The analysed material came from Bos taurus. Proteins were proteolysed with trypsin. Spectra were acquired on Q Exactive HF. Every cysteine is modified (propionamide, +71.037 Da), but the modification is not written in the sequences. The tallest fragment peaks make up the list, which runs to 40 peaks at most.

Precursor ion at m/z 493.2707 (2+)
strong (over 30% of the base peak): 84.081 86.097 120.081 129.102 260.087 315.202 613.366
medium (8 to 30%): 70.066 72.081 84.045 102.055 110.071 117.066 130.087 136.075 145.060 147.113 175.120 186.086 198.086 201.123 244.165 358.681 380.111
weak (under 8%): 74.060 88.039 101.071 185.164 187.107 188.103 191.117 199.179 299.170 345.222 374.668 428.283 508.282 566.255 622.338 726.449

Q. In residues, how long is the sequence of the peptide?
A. It has 10 residues.

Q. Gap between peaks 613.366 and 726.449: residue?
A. gap=113.083; residue=leucine or isoleucine (L/I); residue mass=113.084

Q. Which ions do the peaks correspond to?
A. 147.113 -> y1, 315.202 -> y3, 428.283 -> y4, 613.366 -> y6, 726.449 -> y7, 145.060 -> b2, 260.087 -> b3, 129.102 -> y1-H2O, 130.087 -> y1-NH3, 201.123 -> y2-NH3, 117.066 -> a2, 186.086 -> GQ internal, 299.170 -> LGQ internal, 70.066 -> immonium P, 84.045 -> immonium Q-NH3, 84.081 -> immonium K-NH3, 86.097 -> immonium L/I, 88.039 -> immonium D, 101.071 -> immonium Q

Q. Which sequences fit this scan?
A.
1. SGDLGQLPAK - very strong

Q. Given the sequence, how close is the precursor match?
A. The theoretical m/z is 493.2693, which gives an error of +2.9 ppm.